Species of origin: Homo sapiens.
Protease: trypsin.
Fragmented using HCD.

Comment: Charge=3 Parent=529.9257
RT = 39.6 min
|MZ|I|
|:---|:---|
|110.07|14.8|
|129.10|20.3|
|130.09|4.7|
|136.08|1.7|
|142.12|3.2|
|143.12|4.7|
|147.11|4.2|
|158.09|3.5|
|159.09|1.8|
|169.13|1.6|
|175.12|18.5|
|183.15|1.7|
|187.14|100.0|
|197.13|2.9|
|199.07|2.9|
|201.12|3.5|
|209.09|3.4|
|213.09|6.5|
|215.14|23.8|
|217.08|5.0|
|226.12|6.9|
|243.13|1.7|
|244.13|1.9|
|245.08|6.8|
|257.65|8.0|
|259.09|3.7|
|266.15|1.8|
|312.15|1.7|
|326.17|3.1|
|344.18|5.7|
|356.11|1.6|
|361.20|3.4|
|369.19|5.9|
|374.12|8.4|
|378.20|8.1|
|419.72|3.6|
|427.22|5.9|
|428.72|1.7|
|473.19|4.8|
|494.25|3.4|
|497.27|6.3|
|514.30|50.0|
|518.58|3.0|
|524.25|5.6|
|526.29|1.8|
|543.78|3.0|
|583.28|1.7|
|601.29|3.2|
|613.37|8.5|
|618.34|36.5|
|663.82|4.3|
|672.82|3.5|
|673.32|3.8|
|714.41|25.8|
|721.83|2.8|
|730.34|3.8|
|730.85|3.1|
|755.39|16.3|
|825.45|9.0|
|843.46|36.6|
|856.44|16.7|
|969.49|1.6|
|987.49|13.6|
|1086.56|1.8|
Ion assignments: 175.12 y1+ | 361.20 y2+ | 618.34 y5+ | 755.39 y6+ | 378.20 y6++ | 856.44 y7+ | 428.72 y7++ | 987.49 y8+ | 494.25 y8++ | 1086.56 y9+ | 543.78 y9++ | 672.82 y11++ | 730.34 y12++ | 244.13 b2+ | 601.29 b5+ | 158.09 y1-NH3+ | 344.18 y2-NH3+ | 369.19 y6-H2O++ | 419.72 y7-H2O++ | 663.82 y11-H2O++ | 721.83 y12-NH3++ | 226.12 b2-H2O+ | 583.28 b5-H2O+ | 524.25 p-NH3+++ | 356.11 internal N(+0.98)EE-H2O | 374.12 internal N(+0.98)EE | 473.19 internal N(+0.98)EEV | 110.07 Imm-H | 159.09 Imm-W | 673.32 y11++ 13C
Putative peptide: KN(+0.98)EEVMTHSGLWR - 99%
PTMs: deamidation on N2; Molecular formula: C68H106N20O22S; Share of listed intensity explained: 36%; Bonds covered: 9 of 12